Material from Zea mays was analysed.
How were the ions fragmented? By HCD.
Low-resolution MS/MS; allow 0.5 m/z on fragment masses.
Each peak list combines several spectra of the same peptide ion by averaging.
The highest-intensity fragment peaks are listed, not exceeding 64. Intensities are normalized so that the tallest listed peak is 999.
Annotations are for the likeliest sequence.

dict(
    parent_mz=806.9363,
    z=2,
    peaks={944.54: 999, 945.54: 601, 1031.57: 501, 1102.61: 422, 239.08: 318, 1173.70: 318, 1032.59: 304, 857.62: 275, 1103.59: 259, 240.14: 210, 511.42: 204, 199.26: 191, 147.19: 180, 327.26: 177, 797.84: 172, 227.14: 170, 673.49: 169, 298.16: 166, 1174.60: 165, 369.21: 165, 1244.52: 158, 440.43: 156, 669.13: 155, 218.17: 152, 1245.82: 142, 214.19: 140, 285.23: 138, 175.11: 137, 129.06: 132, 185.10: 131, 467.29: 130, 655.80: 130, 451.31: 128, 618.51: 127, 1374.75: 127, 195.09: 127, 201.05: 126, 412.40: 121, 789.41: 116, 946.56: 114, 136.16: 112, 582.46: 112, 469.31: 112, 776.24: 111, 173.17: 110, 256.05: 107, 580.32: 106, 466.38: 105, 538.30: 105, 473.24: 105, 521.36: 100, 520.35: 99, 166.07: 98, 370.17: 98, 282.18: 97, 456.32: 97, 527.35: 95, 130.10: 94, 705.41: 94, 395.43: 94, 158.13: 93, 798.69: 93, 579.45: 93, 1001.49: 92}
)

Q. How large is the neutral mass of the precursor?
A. 1611.858 Da = 2 × (m/z − 1.00728).

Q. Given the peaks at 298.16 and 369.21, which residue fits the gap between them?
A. The residue matching the gap of 71.05 is alanine (A), residue mass 71.04.

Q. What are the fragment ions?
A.
mz,ion
944.54,y10
945.54,y10 iso1
1031.57,y11
1102.61,y12
1173.70,y13
1032.59,y11 iso1
1103.59,y12 iso1
511.42,b6
199.26,a2
797.84,precursor-H2O(2+)
227.14,b2
298.16,b3
1174.60,y13 iso1
369.21,b4
1244.52,y14
440.43,b5
175.11,y1
618.51,y6
412.40,a5
582.46,b7
776.24,y8
521.36,y5
705.41,y7
158.13,y1-NH3

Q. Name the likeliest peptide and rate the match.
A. LLAAAAASPAASPATSSR (99%)

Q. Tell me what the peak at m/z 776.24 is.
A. The peak at m/z 776.24 is y8: the last 8 residues (ASPATSSR), charge 1+.

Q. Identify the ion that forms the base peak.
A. Peak at m/z 944.54, assigned y10: the last 10 residues (PAASPATSSR), charge 1+.

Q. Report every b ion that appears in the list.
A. b2, b3, b4, b5, b6 and b7.

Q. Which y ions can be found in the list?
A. y1, y5, y6, y7, y8, y10, y11, y12, y13 and y14.